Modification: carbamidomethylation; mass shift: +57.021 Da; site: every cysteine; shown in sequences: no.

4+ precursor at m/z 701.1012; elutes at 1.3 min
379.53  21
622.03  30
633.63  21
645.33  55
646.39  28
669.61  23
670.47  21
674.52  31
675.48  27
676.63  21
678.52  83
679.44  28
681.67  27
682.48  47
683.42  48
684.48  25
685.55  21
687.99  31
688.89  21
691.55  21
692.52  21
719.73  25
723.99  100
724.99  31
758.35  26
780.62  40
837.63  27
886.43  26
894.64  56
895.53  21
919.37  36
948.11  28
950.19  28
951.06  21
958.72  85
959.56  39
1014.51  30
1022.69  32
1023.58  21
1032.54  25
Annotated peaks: y10^2 = 674.52, y11^2 = 723.99, y12^2 = 780.62, y13^2 = 837.63, y14^2 = 894.64, y15^2 = 958.72, y16^2 = 1022.69, b5 = 645.33, b6 = 758.35, b7 = 886.43, b8 = 1014.51, b11^2 = 678.52, b11-H2O^2 = 669.61, b5 isotope = 646.39
Top candidate: LQM[+15.9949]QQLQQNNIVYFDLDKYDIR
Estimated confidence: 0.90
Also possible: none
Molecular formula: C124H193N33O39S; Calculated mass: 2800.3854 Da; Mass error: -3.5 ppm; Measured neutral mass: 2800.376 Da; Order not fixed by the main ion series: L1-Q5, Y13-R22

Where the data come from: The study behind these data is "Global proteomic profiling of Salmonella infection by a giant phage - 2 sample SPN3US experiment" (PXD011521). Protein digestion was performed with trypsin. The data come from LTQ Orbitrap Velos. Low-resolution MS/MS; allow 0.5 m/z on fragment masses.